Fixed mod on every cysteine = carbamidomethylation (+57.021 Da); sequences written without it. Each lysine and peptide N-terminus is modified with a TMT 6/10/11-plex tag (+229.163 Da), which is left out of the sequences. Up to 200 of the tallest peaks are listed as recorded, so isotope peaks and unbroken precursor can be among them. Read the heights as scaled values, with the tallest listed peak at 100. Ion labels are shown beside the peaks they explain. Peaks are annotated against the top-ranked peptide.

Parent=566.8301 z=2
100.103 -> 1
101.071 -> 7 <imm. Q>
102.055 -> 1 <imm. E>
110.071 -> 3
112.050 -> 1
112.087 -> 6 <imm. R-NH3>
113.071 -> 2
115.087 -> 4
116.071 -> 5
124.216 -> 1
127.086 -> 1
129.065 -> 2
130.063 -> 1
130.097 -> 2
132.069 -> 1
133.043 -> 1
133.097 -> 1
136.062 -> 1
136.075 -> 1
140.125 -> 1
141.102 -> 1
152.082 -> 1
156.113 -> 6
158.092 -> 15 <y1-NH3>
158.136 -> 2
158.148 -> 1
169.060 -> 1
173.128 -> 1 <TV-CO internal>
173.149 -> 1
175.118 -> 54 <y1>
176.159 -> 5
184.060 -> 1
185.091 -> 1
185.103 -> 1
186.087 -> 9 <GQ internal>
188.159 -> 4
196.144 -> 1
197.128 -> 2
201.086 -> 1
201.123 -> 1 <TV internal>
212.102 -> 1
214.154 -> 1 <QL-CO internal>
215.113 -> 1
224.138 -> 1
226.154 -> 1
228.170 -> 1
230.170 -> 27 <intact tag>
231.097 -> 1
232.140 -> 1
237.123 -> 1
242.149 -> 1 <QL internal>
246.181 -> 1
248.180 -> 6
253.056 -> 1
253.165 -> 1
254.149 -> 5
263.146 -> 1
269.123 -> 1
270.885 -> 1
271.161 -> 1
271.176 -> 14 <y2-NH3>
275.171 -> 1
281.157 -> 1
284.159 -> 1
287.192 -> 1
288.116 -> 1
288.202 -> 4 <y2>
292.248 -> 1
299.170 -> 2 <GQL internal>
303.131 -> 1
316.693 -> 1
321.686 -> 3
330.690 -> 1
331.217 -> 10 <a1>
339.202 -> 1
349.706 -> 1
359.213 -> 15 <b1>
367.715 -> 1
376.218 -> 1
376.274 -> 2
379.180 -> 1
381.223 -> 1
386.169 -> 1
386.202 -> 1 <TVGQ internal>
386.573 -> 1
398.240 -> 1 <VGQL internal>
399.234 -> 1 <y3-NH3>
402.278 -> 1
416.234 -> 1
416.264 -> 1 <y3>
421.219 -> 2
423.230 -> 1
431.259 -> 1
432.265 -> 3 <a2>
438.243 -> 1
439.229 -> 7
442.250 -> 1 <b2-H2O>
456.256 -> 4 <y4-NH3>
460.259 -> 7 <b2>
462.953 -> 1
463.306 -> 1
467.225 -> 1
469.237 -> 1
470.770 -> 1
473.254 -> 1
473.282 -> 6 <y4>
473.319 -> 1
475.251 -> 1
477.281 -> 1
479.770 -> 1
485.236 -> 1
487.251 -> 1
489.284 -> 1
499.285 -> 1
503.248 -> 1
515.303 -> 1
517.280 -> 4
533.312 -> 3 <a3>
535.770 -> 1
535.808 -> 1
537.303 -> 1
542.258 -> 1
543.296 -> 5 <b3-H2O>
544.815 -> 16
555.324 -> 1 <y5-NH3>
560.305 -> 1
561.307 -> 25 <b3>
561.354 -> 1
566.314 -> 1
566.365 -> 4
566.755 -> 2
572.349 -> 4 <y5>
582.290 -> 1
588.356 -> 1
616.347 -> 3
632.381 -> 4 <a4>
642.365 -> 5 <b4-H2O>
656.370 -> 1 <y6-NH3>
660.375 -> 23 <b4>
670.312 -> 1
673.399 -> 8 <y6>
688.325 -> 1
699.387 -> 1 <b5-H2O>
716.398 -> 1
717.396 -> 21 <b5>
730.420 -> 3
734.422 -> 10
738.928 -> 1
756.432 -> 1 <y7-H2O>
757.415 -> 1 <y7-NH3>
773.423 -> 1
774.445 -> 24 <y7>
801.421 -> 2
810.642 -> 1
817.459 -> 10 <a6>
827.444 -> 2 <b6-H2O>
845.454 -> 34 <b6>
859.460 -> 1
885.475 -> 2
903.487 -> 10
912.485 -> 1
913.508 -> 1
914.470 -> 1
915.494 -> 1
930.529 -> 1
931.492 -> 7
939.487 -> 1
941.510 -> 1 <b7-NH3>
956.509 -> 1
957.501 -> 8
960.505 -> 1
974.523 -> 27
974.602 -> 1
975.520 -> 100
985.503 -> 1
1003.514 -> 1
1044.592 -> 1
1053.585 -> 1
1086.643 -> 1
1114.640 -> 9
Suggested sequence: ETTVGQLR 99%
Theoretical neutral mass: 1131.6451 Da; Precursor mass error: +0.5 ppm; Intensity explained: 52%; Bonds covered: 7 of 7; Order not fixed by the main ion series: none

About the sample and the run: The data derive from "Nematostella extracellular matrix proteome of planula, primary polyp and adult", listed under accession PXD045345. The sample under study is from Nematostella vectensis. Sample details: material: decellularized mesoglea (extracellular matrix). The proteins underwent trypsin digestion. The spectra were recorded on Q Exactive.